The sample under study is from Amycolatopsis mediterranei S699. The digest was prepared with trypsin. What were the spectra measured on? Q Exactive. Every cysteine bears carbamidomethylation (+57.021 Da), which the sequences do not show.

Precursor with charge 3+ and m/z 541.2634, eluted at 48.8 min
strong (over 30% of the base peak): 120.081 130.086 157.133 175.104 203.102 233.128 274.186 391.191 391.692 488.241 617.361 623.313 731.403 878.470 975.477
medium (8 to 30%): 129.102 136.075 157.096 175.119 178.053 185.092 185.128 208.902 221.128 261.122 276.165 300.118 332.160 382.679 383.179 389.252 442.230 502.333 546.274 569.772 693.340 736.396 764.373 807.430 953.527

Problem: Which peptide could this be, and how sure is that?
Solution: ALSDPYPNAFAYHR
Assignment confidence: 0.99

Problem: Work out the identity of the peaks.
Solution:
Imm-F 120.08
Imm-Y 136.08
a2 157.13
y1 175.12
b2 185.13
int. SDP 300.12
y8^2 488.24
y4 546.27
y9^2 569.77
y5 693.34
y6 764.37
y8 975.48
Looks chimeric with: TTFNDILTR (2+, m/z 540.79): b2 203.10, y2 276.17, y4 502.33, y5 617.36, y6 731.40, y7 878.47